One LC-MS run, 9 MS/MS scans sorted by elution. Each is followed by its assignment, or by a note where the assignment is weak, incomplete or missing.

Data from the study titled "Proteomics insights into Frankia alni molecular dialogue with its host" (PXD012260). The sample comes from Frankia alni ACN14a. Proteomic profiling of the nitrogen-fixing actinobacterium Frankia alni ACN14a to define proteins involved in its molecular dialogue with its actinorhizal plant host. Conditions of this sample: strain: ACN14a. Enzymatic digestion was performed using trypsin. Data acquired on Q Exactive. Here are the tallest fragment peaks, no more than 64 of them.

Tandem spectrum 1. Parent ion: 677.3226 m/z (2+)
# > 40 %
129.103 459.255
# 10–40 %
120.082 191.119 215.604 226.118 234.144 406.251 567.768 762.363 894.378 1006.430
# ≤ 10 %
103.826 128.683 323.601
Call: FAKDESTDPQSK with an M+1 precursor
Match probability: 0.90
Could also be: n/a
Source protein: Peptidase S8/S53 domain-containing protein (FRAAL0812, Q0RSI1)
Residues: 232-243
Peaks accounted for:
  120.082 imm. F
  129.103 y1-18
  191.119 a2
  226.118 internal PQ
  234.144 y2
  459.255 y4
  567.768 y10^2
  762.363 y7
  894.378 b8
  1006.430 y9

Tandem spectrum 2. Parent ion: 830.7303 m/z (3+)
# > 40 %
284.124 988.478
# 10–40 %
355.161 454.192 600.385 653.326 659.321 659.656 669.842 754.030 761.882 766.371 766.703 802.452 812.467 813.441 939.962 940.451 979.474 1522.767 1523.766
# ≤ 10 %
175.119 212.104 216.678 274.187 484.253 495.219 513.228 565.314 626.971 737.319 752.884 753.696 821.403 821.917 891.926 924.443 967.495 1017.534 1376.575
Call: GTAPADPPGSDPSPSHGSASDLSRPK with an M+2 precursor
Match probability: 0.90
Could also be: n/a
Source protein: Integral membrane protein putative ribonuclease domain (FRAAL1172, Q0RRI5)
Residues: 335-360
Peaks accounted for:
  212.104 b3-18
  284.124 internal PAD
  355.161 internal APAD
  454.192 internal PPGSD
  495.219 b6-18
  513.228 b6
  600.385 y5
  669.842 y13^2
  752.884 y15-18^2
  753.696 y23^3
  754.030 y23^3 isotope
  761.882 y15^2
  802.452 y7
  939.962 y19^2
  979.474 y20-18^2
  988.478 y20^2
  1017.534 y10
  1522.767 y15
  1523.766 y15 isotope

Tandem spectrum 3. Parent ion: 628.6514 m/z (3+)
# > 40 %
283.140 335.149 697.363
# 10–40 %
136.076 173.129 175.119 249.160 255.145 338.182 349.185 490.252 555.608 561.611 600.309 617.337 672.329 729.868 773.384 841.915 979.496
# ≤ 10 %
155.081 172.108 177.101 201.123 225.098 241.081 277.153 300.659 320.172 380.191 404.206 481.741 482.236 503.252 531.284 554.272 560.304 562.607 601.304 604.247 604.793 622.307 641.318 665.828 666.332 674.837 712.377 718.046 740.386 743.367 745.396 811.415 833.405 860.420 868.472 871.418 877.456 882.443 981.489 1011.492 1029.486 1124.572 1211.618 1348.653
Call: TVHSLHTIFSRPGDC(cam)R with an M+1 precursor
Match probability: 0.99
Could also be: n/a
Source protein: Acyl-CoA thioesterase II (FRAAL6303, Q0RCA1)
Residues: 86-101
Peaks accounted for:
  173.129 a2
  175.119 y1
  201.123 b2
  320.172 b3-18
  335.149 y2
  338.182 b3
  554.272 y9^2
  561.611 y14^3
  604.247 y5
  604.793 y10^2
  622.307 parent-18^3
  729.868 y12^2
  773.384 y13^2
  833.405 y14-17^2
  841.915 y14^2
  882.443 y15-18^2

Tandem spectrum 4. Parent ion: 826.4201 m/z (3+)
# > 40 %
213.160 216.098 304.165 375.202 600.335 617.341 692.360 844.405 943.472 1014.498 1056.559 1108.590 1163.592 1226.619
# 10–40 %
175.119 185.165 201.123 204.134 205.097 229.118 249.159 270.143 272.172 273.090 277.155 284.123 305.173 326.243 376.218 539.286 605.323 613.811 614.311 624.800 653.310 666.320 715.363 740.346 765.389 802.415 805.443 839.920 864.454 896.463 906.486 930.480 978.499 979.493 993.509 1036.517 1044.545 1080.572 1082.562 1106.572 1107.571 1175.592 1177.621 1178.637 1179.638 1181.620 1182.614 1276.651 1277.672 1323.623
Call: SQVEEIIGQGQ(deam)QAPSGHIPFTPR
Match probability: 0.30
Could also be: SQVEEIIGQ(deam)GQQAPSGHIPFTPR, 0.30; SQVEEIIGQGQQ(deam)APSGHIPFTPR, 0.30
The site of the modification is ambiguous.
Source protein: ATP-dependent protease, Hsp 100, part of multi-chaperone system with DnaK, DnaJ, and GrpE (clpB, Q0RB85)
Residues: 61-83
Peaks accounted for for the first candidate:
  175.119 y1
  216.098 b2
  272.172 y2
  617.341 y5
  802.415 y15-18^2
  839.920 y16^2
  896.463 y17^2
  906.486 y8-18
  979.493 b19^2
  1108.590 y10
  1179.638 y11

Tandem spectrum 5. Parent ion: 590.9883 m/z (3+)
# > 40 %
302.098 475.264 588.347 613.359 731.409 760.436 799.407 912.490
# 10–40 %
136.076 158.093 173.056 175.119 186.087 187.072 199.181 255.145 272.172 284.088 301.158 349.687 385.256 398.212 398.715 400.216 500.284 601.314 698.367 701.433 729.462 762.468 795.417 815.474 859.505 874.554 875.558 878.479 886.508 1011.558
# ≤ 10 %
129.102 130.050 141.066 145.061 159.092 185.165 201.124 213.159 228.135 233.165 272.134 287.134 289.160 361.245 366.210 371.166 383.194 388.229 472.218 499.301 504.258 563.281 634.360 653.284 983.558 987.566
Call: NAGQVEALTANLISVNR with an M+1 precursor
Match probability: 0.99
Could also be: n/a
Source protein: Oxidoreductase (FRAAL5173, Q0RFD3)
Residues: 198-214
Peaks accounted for:
  158.093 a2
  175.119 y1
  186.087 b2
  272.134 y2-17
  287.134 internal TAN
  289.160 y2
  371.166 b4
  388.229 y3
  475.264 y4
  588.347 y5
  653.284 b7-17
  701.433 y6
  815.474 y7
  886.508 y8
  987.566 y9

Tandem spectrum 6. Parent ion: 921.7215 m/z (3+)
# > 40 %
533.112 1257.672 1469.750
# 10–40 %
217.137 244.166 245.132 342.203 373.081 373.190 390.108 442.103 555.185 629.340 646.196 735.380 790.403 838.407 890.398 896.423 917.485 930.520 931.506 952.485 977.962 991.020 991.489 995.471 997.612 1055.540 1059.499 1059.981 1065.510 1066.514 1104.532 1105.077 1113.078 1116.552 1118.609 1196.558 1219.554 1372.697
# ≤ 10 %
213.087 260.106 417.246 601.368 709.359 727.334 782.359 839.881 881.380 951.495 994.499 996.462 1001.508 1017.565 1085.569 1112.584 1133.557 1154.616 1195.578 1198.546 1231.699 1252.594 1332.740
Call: C(cam)DN(-nh3)C(cam)LYYLDTDKDLTYC(cam)WHPK
Match probability: 0.75
Could also be: other, 0.25
Peaks accounted for:
  244.166 y2
  373.081 b3
  533.112 b4
  646.196 b5
  727.334 y5
  839.881 y13^2
  890.398 y6
  896.423 y14^2
  977.962 y15^2
  1104.532 y8
  1219.554 y9

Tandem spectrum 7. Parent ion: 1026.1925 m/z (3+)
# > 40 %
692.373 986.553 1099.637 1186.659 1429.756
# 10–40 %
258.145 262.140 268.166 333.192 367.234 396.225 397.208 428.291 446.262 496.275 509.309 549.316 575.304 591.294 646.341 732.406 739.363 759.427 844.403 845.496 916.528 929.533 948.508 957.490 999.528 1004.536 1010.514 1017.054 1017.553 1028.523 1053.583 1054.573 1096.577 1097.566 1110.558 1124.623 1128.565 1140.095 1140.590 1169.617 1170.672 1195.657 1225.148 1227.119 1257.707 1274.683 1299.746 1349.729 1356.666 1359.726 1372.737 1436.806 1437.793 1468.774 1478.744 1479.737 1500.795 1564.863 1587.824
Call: VPVAEQDASAAAAAQN(deam)IC(cam)LAAHALGLASAWK
Match probability: 0.65
Could also be: VPVAEQDASAAAAAQ(deam)NIC(cam)LAAHALGLASAWK, 0.15; VPVAEQDASAAAAAQNIC(cam)LAAHALGLASAWK with an M+1 precursor, 0.05
Deamidation and a 13C precursor both add about 1 Da.
Source protein: Putative NAD(P)H nitroreductase (FRAAL0061, Q0RUJ5)
Residues: 102-132
Peaks accounted for for the first candidate:
  333.192 y2
  367.234 b4
  496.275 b5
  732.406 y7
  739.363 b7
  845.496 y8
  916.528 y9
  948.508 y18^2
  1010.514 y20-18^2
  1053.583 y10
  1110.558 b12
  1124.623 y11
  1169.617 y24^2
  1195.657 y12
  1227.119 y25^2
  1468.774 y14

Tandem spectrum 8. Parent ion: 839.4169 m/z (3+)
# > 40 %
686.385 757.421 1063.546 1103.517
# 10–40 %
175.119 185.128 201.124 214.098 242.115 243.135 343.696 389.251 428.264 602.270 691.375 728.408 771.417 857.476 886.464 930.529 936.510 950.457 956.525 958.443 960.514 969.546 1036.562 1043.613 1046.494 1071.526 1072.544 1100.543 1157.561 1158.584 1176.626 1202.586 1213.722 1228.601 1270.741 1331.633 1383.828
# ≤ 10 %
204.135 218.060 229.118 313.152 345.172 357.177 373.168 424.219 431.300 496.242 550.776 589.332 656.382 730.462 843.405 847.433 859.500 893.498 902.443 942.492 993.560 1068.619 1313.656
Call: WWSAAAGIDLLEVGC(cam)EAPAETIR with an M+1 precursor
Match probability: 0.99
Could also be: n/a
Source protein: [acyl-carrier-protein] S-malonyltransferase (FRAAL5668, Q0RE14)
Residues: 32-54
Peaks accounted for:
  175.119 y1
  201.124 internal ID-28
  218.060 internal GC(cam)
  229.118 internal ID
  243.135 internal LE
  343.696 y6^2
  345.172 a2
  357.177 internal AGID
  373.168 b2
  389.251 y3
  589.332 y5
  602.270 b5
  686.385 y6
  757.421 y7
  886.464 y8
  958.443 b9
  1046.494 y9
  1071.526 b10
  1103.517 y10
  1202.586 y11
  1313.656 b12
  1331.633 y12

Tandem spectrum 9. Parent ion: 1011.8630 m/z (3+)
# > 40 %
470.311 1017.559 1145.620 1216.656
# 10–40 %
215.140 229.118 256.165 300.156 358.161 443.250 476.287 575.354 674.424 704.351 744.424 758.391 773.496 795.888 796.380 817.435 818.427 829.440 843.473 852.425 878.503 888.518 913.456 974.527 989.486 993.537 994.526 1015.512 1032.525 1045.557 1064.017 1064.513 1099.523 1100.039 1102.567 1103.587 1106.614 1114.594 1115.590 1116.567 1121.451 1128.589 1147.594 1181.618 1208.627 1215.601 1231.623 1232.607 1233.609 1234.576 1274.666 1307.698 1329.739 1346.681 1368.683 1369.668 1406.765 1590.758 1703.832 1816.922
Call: TRLVPFEGDMSIEDLIAQEDVVVTVTR with an M+1 precursor
Match probability: 0.99
Could also be: n/a
Source protein: DNA gyrase subunit A (gyrA, Q0RUP1)
Residues: 493-519
Peaks accounted for:
  229.118 internal DL
  358.161 internal IED
  470.311 b4
  476.287 y4
  575.354 y5
  674.424 y6
  773.496 y7
  795.888 b14^2
  843.473 b7
  852.425 b15^2
  888.518 y8
  1015.512 b9
  1017.559 y9
  1064.017 b19-18^2
  1064.513 b19-17^2
  1128.589 y10-17
  1145.620 y10
  1215.601 b11-18
  1216.656 y11
  1233.609 b11
  1329.739 y12
  1346.681 b12
  1590.758 b14
  1703.832 b15
  1816.922 b16